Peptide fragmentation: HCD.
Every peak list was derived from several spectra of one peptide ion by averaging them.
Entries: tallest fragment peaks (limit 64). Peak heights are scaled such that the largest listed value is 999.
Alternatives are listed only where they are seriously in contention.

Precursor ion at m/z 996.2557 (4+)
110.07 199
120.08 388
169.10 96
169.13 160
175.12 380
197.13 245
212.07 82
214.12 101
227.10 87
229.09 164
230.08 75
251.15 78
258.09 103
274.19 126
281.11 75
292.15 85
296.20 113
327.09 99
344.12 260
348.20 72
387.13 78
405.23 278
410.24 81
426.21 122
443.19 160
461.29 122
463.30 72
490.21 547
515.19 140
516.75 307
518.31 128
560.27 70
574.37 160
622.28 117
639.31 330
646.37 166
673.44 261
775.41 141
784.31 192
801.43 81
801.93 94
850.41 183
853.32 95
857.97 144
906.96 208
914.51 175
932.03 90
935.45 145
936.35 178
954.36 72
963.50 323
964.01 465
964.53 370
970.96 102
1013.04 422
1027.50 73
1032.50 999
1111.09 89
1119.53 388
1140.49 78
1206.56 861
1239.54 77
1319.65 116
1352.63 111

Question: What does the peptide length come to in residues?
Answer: Number of residues: 34.

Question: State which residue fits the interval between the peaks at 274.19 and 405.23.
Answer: Here the gap is 131.04, a match for methionine (M) with its residue mass of 131.04.

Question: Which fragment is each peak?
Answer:
* 110.07 = Imm-H
* 169.10 = internal PA
* 169.13 = internal PV-CO
* 175.12 = y(1)
* 197.13 = internal PV
* 214.12 = internal VN
* 229.09 = internal NN
* 230.08 = internal ND
* 251.15 = y(4)-NH3(2+)
* 258.09 = internal PC(cam)
* 274.19 = y(2)
* 292.15 = b(1)
* 296.20 = internal VPV
* 344.12 = internal NND
* 348.20 = internal PLH
* 387.13 = internal PC(cam)E
* 405.23 = y(3)
* 410.24 = internal PVVN
* 443.19 = internal VNND
* 461.29 = internal LPLH
* 463.30 = internal HLLV
* 490.21 = b(3)-H3PO4
* 515.19 = internal PC(cam)EQ
* 516.75 = y(8)(2+)
* 518.31 = y(4)
* 560.27 = y(9)(2+)
* 574.37 = internal PLHLL
* 639.31 = internal PVVNND
* 646.37 = y(5)
* 673.44 = internal PLHLLV
* 775.41 = y(6)
* 784.31 = b(5)
* 801.43 = b(14)-H3PO4(2+)
* 801.93 = b(14)-H3PO4(2+) isotope
* 850.41 = b(14)(2+)
* 853.32 = b(6)-H2O
* 857.97 = b(15)-H3PO4(2+)
* 906.96 = b(15)(2+)
* 914.51 = b(16)-H3PO4(2+)
* 935.45 = y(7)
* 963.50 = b(16)(2+)
* 964.01 = b(16)(2+) isotope
* 964.53 = b(16)(2+) 2nd isotope
* 970.96 = y(17)-NH3(2+)
* 1013.04 = b(17)(2+)
* 1032.50 = y(8)
* 1111.09 = b(19)(2+)
* 1119.53 = y(9)
* 1140.49 = b(9)
* 1206.56 = y(10)
* 1239.54 = b(10)
* 1319.65 = y(11)
* 1352.63 = b(11)

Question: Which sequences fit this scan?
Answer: (itraq4)-M(ox)ES(ph)PVSTPAVLPLHLLVPVVNNDISSPC(cam)EQIMVR, very high, 99%

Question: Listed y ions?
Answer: y1, y2, y3, y4, y5, y6, y7, y8, y9, y10 and y11.

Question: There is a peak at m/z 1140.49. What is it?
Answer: m/z 1140.49 is due to b(9), that is, the first 9 residues (MESPVSTPA), charge 1+.

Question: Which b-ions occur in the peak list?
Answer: b1, b5, b9, b10, b11, b14, b15, b16, b17 and b19.